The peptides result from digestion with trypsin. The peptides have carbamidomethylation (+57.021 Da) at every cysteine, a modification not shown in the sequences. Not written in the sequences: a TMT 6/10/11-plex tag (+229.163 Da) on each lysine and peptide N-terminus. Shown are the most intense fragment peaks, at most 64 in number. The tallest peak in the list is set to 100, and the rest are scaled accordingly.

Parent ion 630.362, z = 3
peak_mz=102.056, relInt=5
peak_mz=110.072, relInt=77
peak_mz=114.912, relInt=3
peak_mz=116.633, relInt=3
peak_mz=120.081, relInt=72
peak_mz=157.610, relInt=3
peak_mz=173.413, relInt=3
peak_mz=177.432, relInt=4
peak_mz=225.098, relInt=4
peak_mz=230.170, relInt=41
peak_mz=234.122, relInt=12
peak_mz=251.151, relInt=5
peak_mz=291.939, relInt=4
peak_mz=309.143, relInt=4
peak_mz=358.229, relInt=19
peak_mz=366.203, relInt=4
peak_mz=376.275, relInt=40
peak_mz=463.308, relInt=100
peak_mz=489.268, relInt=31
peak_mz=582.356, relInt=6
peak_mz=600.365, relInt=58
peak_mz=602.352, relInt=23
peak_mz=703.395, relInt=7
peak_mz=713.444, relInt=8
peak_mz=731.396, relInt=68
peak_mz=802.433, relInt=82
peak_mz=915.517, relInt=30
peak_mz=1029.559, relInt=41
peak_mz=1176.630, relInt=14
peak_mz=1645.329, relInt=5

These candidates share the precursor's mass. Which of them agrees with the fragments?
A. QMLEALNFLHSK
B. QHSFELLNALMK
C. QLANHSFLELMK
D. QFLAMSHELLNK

A
Count of matched b and y ions: 12 for A, 2 for B, 2 for C and 2 for D.

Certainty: 99%
Fragment assignments:
m/z 463.308: y2
m/z 802.433: b5
m/z 110.072: imm(H)
m/z 120.081: imm(F)
m/z 731.396: b4
m/z 600.365: y3
m/z 1029.559: b7
m/z 230.170: cleaved tag
m/z 376.275: y1
m/z 489.268: b2
m/z 915.517: b6
m/z 602.352: b3
m/z 358.229: b1
m/z 1176.630: b8
m/z 713.444: y4
m/z 582.356: y3-18
m/z 251.151: int(LH)
m/z 102.056: imm(E)
m/z 225.098: int(HS)